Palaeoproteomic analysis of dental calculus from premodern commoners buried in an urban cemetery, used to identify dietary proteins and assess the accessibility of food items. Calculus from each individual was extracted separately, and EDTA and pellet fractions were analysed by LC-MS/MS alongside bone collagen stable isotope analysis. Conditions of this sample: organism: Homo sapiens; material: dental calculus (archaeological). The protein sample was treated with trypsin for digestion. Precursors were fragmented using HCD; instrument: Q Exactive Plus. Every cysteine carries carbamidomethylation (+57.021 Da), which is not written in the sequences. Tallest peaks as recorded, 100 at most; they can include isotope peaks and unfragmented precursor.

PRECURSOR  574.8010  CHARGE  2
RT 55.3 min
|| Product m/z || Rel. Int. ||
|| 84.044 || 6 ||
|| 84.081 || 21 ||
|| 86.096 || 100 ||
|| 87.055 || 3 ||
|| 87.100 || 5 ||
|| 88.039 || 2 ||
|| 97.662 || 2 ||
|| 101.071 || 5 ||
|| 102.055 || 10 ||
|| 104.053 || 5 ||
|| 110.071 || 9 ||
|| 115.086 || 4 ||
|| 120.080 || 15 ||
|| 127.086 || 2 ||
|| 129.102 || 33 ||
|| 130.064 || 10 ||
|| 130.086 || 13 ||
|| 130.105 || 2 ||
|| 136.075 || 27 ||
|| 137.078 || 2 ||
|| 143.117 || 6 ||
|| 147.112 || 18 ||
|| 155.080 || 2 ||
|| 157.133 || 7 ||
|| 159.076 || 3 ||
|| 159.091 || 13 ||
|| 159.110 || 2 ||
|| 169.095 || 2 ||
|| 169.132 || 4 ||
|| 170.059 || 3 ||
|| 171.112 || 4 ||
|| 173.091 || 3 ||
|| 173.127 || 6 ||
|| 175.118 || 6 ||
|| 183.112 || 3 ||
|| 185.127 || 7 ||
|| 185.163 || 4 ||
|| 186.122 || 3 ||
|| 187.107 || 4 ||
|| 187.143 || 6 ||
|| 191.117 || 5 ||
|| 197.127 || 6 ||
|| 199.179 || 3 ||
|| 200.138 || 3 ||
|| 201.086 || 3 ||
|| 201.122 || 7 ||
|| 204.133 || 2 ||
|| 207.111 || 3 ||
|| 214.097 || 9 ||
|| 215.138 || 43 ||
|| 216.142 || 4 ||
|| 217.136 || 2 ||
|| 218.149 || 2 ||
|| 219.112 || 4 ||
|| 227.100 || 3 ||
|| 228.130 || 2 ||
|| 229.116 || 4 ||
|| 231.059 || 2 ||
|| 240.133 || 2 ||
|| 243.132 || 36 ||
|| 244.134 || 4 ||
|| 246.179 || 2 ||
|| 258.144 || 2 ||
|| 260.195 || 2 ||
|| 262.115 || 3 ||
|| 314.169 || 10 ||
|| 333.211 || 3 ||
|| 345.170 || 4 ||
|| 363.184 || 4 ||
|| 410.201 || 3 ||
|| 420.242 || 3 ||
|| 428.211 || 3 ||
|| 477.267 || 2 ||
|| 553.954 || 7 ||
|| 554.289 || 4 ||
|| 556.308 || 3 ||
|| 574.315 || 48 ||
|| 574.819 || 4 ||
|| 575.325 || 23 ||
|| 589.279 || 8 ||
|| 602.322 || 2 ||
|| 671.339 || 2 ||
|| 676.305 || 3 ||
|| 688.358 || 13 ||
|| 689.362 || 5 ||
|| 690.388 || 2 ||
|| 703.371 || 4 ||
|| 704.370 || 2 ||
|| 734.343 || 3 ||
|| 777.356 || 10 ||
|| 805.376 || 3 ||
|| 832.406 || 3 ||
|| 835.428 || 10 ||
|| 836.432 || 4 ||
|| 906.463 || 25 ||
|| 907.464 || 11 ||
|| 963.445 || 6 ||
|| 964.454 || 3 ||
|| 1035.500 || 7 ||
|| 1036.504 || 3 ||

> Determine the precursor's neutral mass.
By the relation M = (m/z − 1.00728) × 2, M is 1147.587 Da.

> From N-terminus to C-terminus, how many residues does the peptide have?
Its length is 11 residues.

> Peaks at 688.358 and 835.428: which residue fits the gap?
Between the peaks lies a gap of 147.070, matching phenylalanine (F), for which the residue mass is 147.068.

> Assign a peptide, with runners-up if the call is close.
LEAFNPGSSVK
Probability correct: 99%
Other candidates: none

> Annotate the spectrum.
* 86.096 = L/I immonium
* 215.138 = a2
* 243.132 = b2
* 129.102 = y1-H2O
* 906.463 = y9
* 84.081 = K-NH3 immonium
* 147.112 = y1
* 120.080 = F immonium
* 130.086 = y1-NH3
* 688.358 = y7
* 907.464 = y9 isotope
* 102.055 = E immonium
* 314.169 = b3
* 835.428 = y8
* 1035.500 = y10
* 84.044 = E-H2O immonium
* 87.100 = L/I immonium isotope
* 191.117 = int. AF-CO
* 689.362 = y7 isotope
* 216.142 = a2 isotope
* 244.134 = b2 isotope
* 836.432 = y8 isotope
* 219.112 = int. AF
* 187.107 = int. SV
* 87.055 = N immonium
* 262.115 = int. FN
* 201.086 = int. EA
* 420.242 = y4
* 556.308 = y6-H2O
* 333.211 = y3
* 428.211 = int. PGSSV
* 1036.504 = y10 isotope
* 173.091 = int. EA-CO
* 671.339 = y7-NH3
* 127.086 = int. PG-CO
* 169.095 = int. SV-H2O
* 477.267 = y5
* 246.179 = y2
* 159.110 = int. SV-CO
* 130.105 = y1-H2O isotope
* 155.080 = int. PG

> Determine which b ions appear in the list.
b2 and b3.